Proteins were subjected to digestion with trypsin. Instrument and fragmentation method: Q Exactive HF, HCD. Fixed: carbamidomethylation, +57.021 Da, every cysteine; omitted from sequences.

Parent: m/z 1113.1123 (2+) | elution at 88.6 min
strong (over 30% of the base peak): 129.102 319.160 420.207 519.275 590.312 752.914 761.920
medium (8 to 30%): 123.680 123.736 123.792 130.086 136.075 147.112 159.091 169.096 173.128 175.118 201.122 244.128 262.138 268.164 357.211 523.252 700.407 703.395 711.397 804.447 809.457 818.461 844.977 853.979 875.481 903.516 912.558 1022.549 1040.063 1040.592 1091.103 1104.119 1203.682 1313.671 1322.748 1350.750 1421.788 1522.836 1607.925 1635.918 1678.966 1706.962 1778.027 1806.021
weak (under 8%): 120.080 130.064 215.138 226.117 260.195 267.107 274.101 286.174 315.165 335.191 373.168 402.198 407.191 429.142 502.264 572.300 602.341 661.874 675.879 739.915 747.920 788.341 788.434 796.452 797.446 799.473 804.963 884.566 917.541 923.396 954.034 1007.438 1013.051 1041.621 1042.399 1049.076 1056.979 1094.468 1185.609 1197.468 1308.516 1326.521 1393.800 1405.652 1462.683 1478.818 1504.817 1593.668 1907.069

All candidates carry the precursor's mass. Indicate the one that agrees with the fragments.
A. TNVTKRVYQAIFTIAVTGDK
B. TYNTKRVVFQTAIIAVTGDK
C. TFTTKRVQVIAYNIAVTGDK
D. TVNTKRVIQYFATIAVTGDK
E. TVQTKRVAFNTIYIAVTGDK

Chosen: D (TVNTKRVIQYFATIAVTGDK). Series b and y, matched ions: 24 for A, 19 for B, 18 for C, 35 for D and 20 for E.

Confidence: 99%
Assigned peaks:
imm. F 120.080
y1-H2O 129.102
y1-NH3 130.086
imm. Y 136.075
y1 147.112
a2 173.128
b2 201.122
int TI 215.138
y2-H2O 244.128
y2 262.138
int ATI-H2O 268.164
int TGD 274.101
int ATI 286.174
b3 315.165
y3 319.160
int ATIA 357.211
int VTGD 373.168
y4-H2O 402.198
y4 420.207
y5 519.275
y6-H2O 572.300
y6 590.312
b10²⁺ 602.341
b11²⁺ 675.879
b6 700.407
y7 703.395
b12²⁺ 711.397
b13-H2O²⁺ 752.914
b13²⁺ 761.920
b7 799.473
y8 804.447
b14-H2O²⁺ 809.457
b14²⁺ 818.461
b15-H2O²⁺ 844.977
b15²⁺ 853.979
y9 875.481
a8 884.566
b16²⁺ 903.516
b8 912.558
b17²⁺ 954.034
y18²⁺ 1013.051
y10 1022.549
b19²⁺ 1040.063
prec-H2O²⁺ 1104.119
y11 1185.609
b10 1203.682
y12 1313.671
a11 1322.748
b11 1350.750
b12 1421.788
b13-H2O 1504.817
b13 1522.836
a14 1607.925
b14 1635.918
a15 1678.966
b15 1706.962
a16 1778.027
b16 1806.021
b17 1907.069